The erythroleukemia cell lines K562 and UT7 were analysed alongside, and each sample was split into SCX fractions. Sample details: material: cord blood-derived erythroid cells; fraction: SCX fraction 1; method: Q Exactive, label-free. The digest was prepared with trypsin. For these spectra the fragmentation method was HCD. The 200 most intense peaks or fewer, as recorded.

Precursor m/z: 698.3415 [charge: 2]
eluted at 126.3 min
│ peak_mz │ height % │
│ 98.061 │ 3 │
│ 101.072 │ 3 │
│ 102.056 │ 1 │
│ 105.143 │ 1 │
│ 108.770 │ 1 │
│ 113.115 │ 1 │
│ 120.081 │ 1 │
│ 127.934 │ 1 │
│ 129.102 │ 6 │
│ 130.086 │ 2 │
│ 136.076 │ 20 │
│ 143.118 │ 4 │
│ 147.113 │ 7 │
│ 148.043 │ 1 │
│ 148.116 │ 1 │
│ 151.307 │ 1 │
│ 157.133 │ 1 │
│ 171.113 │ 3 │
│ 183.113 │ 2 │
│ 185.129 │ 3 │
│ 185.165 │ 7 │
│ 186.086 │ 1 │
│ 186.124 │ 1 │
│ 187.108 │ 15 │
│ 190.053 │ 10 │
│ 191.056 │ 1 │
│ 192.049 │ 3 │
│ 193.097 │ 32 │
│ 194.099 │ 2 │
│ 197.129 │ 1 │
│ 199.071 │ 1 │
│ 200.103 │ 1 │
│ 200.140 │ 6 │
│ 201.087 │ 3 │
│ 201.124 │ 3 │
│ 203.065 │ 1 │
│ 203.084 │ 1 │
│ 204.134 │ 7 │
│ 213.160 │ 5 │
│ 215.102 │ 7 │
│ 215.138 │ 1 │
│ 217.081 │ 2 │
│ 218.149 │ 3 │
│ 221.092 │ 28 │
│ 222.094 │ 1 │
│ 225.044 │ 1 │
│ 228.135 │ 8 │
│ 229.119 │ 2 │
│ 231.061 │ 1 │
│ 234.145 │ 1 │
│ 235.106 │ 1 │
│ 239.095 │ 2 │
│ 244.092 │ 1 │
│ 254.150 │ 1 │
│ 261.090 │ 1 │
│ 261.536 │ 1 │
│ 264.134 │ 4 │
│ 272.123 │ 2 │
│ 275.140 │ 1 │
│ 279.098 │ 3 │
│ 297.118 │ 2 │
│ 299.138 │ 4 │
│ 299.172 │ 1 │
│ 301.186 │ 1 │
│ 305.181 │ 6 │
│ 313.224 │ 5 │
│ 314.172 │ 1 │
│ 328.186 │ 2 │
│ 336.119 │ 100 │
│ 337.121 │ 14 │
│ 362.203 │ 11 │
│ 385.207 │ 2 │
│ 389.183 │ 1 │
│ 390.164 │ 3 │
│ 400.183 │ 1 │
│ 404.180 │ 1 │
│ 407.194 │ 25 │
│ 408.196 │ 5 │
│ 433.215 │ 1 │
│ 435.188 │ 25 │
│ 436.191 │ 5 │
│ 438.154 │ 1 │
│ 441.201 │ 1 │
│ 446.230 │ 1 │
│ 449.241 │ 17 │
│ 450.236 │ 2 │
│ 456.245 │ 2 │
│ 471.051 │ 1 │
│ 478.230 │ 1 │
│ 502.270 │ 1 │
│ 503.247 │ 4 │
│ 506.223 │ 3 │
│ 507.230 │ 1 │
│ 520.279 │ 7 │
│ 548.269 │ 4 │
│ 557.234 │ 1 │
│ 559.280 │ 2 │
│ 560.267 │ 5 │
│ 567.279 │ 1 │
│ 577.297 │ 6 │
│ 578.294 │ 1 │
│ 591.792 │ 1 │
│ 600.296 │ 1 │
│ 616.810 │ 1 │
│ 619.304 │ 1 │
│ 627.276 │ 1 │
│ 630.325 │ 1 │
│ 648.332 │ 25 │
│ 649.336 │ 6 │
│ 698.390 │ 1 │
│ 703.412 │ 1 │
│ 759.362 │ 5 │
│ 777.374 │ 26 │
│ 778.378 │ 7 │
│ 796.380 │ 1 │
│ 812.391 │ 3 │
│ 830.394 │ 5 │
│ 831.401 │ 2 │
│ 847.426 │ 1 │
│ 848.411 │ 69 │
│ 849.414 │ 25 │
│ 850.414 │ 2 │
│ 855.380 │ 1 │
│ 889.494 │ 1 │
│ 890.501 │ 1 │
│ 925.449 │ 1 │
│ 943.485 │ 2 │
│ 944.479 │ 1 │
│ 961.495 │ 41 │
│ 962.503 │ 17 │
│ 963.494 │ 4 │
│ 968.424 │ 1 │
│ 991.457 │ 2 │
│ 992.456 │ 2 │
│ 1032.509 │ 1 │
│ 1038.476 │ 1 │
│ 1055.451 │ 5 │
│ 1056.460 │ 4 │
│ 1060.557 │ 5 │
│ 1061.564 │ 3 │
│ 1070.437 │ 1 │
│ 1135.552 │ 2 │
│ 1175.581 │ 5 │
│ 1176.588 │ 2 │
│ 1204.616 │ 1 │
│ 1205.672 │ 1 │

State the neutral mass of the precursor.
It is 1394.668 Da, since (m/z − 1.00728) × 2 gives that value.

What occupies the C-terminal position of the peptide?
Residue: lysine (K).

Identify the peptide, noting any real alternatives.
1. GYDVIAQ[Deamidated]AQSGTGK (prob. 99%)

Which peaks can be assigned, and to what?
147.113 y1, 204.134 y2, 305.181 y3, 362.203 y4, 449.241 y5, 577.297 y6, 648.332 y7, 777.374 y8, 848.411 y9, 961.495 y10, 1060.557 y11, 1175.581 y12, 221.092 b2, 336.119 b3, 435.188 b4, 548.269 b5, 619.304 b6, 129.102 y1-H2O, 130.086 y1-NH3, 186.124 y2-H2O, 187.108 y2-NH3, 559.280 y6-H2O, 560.267 y6-NH3, 630.325 y7-H2O, 759.362 y8-H2O, 830.394 y9-H2O, 943.485 y10-H2O, 203.084 b2-H2O, 193.097 a2, 407.194 a4, 520.279 a5, 157.133 internal-IA-CO, 185.129 internal-IA, 185.165 internal-VI-CO, 200.103 internal-AQ, 201.087 internal-AQ[Deamidated], 213.160 internal-VI, 215.102 internal-DV, 272.123 internal-AQ[Deamidated]A, 279.098 internal-YD, 314.172 internal-IAQ[Deamidated], 328.186 internal-DVI, 385.207 internal-IAQ[Deamidated]A, 400.183 internal-AQ[Deamidated]AQ, 101.072 imm(Q), 136.076 imm(Y), 148.116 y1+i, 194.099 a2+i, 222.094 b2+i, 337.121 b3+i, 408.196 a4+i, 436.191 b4+i, 649.336 y7+i, 778.378 y8+i, 831.401 y9-H2O+i, 849.414 y9+i, 850.414 y9+2i, 962.503 y10+i, 1061.564 y11+i, 1176.588 y12+i

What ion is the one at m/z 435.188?
Assignment for m/z 435.188: b4, i.e. the first 4 residues (GYDV), charge 1+.

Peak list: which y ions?
y1, y2, y3, y4, y5, y6, y7, y8, y9, y10, y11 and y12.

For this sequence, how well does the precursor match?
The computed m/z is 698.3412; the error is therefore +0.5 ppm.

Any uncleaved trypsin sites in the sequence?
None.